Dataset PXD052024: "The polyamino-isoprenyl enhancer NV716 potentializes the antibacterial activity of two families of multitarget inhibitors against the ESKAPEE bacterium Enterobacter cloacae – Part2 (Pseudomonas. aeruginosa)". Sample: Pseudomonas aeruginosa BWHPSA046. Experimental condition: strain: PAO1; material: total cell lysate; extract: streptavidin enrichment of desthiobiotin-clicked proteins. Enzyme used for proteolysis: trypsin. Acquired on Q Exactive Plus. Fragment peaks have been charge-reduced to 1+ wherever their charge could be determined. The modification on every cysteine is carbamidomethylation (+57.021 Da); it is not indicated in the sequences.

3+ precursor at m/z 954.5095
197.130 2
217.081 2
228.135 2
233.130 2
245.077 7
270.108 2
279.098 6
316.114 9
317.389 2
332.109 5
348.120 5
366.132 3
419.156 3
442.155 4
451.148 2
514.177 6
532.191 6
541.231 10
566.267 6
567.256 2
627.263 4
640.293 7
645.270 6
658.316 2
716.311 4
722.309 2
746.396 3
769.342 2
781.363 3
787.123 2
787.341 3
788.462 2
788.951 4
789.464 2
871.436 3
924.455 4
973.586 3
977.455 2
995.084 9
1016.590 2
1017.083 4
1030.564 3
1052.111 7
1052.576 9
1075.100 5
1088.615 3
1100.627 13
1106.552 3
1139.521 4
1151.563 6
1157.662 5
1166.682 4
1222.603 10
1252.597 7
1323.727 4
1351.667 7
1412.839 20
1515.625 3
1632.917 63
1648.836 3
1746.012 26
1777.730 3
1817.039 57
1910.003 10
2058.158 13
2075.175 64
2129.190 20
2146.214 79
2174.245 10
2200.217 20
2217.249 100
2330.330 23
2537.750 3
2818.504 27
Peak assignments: 1412.839 [y13+], 788.462 [y14++ +Y], 1632.917 [y15+ +G], 1746.012 [y16+ +I], 1817.039 [y17+ +A], 2075.175 [y19+ +SK[Carbamyl]], 2146.214 [y20+ +A], 2217.249 [y21+ +A], 2330.330 [y22+ +L], 217.081 [b2+ +SE], 332.109 [b3+ +D], 532.191 [b5+ +EA], 645.270 [b6+ +L], 716.311 [b7+ +A], 787.341 [b8+ +A], 2058.158 [y19-NH3+], 2129.190 [y20-NH3+], 2200.217 [y21-NH3+], 1100.627 [y21-NH3++], 514.177 [b5-H2O+], 627.263 [b6-H2O+], 769.342 [b8-H2O+], 871.436 [b17-NH3++], 228.135 [LGG internal], 245.077 [ED internal], 316.114 [DEA internal]
Call: SEDEALAASK[Carbamyl]AIGYPLVVRPSYVLGGR
Estimated confidence: 0.35
Not ruled out: something else (confidence 0.65)
Observed mass: 2860.507 Da